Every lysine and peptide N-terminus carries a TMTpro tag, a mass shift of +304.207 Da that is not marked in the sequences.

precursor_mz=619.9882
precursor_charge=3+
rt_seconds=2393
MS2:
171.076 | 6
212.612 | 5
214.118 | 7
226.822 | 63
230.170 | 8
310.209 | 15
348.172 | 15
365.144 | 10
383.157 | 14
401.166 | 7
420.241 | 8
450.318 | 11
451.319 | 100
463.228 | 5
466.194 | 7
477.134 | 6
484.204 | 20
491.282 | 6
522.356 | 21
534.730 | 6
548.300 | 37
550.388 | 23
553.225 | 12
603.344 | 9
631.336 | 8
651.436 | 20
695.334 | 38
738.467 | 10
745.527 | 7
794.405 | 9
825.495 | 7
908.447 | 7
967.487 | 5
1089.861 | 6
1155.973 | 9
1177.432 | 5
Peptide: DAGM[Oxidation]VNSDEPAK
Est. probability: 99%
Theoretical neutral mass: 1856.9435 Da
Share of listed intensity explained: 46%
Bond coverage: 9 of 11
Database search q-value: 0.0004
Observed mass: 1856.943 Da
Stretches of unproven order: S7-E9
Assignments:
451.319 → y1
522.356 → y2
310.209 → y3^2
420.241 → b1
491.282 → b2
548.300 → b3
695.334 → b4
794.405 → b5
908.447 → b6
631.336 → b4-CH4SO
214.118 → internal-VN

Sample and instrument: The sample was digested using trypsin. Note that the instrument was Orbitrap Fusion Lumos.